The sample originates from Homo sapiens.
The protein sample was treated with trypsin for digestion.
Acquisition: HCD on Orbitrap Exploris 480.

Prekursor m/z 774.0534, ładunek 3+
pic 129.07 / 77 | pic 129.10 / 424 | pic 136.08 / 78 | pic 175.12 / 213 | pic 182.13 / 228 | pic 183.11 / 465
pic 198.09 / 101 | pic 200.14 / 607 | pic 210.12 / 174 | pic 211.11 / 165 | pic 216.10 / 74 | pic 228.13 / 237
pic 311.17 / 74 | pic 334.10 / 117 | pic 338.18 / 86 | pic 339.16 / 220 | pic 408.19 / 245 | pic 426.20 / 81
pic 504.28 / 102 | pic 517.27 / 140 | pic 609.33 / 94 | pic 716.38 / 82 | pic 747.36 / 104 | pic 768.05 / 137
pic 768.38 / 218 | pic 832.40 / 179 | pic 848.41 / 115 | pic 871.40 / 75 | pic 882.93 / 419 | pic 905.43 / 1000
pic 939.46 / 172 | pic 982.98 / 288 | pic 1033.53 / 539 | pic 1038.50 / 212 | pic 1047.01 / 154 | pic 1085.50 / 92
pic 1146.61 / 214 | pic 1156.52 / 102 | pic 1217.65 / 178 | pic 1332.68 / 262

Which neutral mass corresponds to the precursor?
2319.138 Da, from (m/z − 1.00728) × 3.

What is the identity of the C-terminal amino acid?
Arginine (R).

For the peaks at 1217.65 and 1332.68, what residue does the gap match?
A residue mass of 115.03, that of aspartate (D), matches the observed gap of 115.03.

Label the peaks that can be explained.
[(175.12, "y1"), (504.28, "y4"), (747.36, "y6"), (848.41, "y7"), (905.43, "y8"), (1033.53, "y9"), (517.27, "y9++"), (1146.61, "y10"), (1217.65, "y11"), (609.33, "y11++"), (1332.68, "y12"), (716.38, "y13++"), (832.40, "y15++"), (882.93, "y16++"), (939.46, "y17++"), (982.98, "y18++"), (1047.01, "y19++"), (228.13, "b2"), (1038.50, "y19-NH3++"), (210.12, "b2-H2O"), (211.11, "b2-NH3"), (338.18, "b3-H2O"), (339.16, "b3-NH3"), (426.20, "b4-NH3"), (871.40, "b8-H2O"), (1085.50, "b10-H2O"), (1156.52, "b11-H2O"), (200.14, "a2"), (768.05, "precursor-H2O+++"), (768.38, "precursor-NH3+++"), (198.09, "internal QS-H2O"), (216.10, "internal QS"), (334.10, "internal TCE")]

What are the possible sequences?
QVQSLTCEVDALKGTNESLER
How sure: 99%